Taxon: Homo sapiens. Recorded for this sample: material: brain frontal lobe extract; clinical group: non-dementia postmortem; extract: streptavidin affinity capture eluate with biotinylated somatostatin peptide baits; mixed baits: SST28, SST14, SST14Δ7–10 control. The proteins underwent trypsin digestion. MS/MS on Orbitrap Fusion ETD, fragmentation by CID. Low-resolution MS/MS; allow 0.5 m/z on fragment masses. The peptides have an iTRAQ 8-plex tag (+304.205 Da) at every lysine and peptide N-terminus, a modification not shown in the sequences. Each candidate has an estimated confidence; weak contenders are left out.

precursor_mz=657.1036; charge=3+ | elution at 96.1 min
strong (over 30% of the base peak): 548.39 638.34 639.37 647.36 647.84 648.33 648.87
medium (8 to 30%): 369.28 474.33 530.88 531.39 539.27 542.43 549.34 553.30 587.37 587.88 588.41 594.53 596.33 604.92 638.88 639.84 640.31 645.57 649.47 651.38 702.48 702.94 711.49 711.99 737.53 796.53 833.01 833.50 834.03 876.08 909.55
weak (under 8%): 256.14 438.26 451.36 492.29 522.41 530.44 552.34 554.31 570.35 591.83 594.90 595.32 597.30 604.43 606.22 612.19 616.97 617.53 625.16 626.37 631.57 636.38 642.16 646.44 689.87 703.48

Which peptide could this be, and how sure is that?
KPLIIFTPK (secure, 99%)

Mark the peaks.
y1 451.36
y2 548.39
y4 796.53
y5 909.55
y8++ 616.97
b1 737.53
b1++ 369.28
b3++ 474.33
b4++ 530.88
b5++ 587.37
b7++ 711.49
y2-H2O 530.44
b7-H2O++ 702.48
prec-H2O+++ 651.38
y2 isotope 549.34